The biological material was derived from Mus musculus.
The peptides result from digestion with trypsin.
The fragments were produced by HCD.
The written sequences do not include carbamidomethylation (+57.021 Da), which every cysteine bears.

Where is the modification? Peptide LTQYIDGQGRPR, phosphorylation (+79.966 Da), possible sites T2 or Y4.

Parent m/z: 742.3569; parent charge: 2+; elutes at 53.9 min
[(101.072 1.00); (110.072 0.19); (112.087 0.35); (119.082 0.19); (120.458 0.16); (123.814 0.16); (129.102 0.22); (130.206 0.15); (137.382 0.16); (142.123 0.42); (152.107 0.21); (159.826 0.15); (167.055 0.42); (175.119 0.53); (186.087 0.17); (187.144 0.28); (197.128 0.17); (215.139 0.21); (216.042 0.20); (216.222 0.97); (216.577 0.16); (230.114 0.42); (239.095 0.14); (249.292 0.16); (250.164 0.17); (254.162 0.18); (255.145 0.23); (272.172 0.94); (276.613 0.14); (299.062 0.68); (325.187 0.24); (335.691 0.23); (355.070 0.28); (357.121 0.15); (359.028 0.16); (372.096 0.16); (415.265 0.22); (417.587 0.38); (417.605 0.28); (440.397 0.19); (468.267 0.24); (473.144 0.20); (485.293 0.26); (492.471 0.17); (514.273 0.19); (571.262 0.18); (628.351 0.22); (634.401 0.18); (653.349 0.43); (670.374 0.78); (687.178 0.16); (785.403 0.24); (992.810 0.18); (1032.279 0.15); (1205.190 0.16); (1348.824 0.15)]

It is on Y4, making the peptide LTQY[Phospho]IDGQGRPR. b2 at 215.139 and y9^2 at 571.262 can be explained by Y4 but not by T2.

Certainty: 0.95
Annotated peaks: {"immonium Q": 101.072, "immonium R-NH3": 112.087, "y1": 175.119, "a2": 187.144, "b2-H2O": 197.128, "b2": 215.139, "immonium Y(ph)": 216.042, "y2-H2O": 254.162, "y2-NH3": 255.145, "y2": 272.172, "b3-H2O": 325.187, "y6^2": 335.691, "y4-NH3": 468.267, "internal TQY[Phospho]": 473.144, "y4": 485.293, "y9^2": 571.262, "y6-NH3": 653.349, "y6": 670.374, "y7": 785.403}